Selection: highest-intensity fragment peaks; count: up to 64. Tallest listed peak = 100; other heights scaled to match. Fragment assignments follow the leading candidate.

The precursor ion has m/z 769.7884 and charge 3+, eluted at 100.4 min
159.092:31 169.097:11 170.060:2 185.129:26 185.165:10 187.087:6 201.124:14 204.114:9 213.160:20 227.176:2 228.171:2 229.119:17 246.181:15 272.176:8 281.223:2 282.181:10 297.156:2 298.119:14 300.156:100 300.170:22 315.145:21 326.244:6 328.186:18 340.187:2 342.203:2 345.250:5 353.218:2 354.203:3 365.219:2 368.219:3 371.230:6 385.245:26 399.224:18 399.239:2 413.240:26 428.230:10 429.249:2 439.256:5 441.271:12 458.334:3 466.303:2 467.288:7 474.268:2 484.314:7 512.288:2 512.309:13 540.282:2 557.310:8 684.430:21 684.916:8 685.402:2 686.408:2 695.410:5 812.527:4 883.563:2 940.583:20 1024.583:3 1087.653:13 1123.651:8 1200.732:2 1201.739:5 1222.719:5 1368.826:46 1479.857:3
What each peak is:
- 300.156: b3
- 1368.826: y13
- 159.092: W immonium
- 385.245: a4
- 413.240: b4
- 185.129: b2
- 300.170: internal LW
- 315.145: internal WQ
- 684.430: y6
- 213.160: internal LV
- 940.583: y9
- 328.186: internal DLV
- 399.224: internal ADLV
- 229.119: internal DL
- 246.181: y2
- 201.124: internal DL-CO
- 1087.653: y10
- 512.309: b5
- 441.271: internal DLVL
- 169.097: internal PA
- 282.181: internal PAL
- 185.165: internal LV-CO
- 428.230: internal LWQ
- 684.916: y13²⁺
- 557.310: internal PALFGA
- 272.176: internal LW-CO
- 484.314: a5
- 326.244: internal LVL
- 439.256: internal PEIV
- 345.250: y3
- 812.527: y7
- 1479.857: y14-NH3
- 458.334: y4
- 342.203: internal EIV
- 1200.732: y11
- 883.563: y8
- 340.187: internal PEI
- 429.249: internal PALF
- 228.171: y2-H2O
- 399.239: internal VLW
- 297.156: internal QPA
Proposed sequence: LADLVLWQPALFGAKPEIVVK
Certainty: secure, 99%
Molecular formula: C112H179N25O27
Precursor error: +1.4 ppm
Matched intensity: 86%
Bond coverage: 14 of 20
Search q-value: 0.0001

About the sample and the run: Protein cleavage by trypsin. Instrument for these spectra: Q Exactive.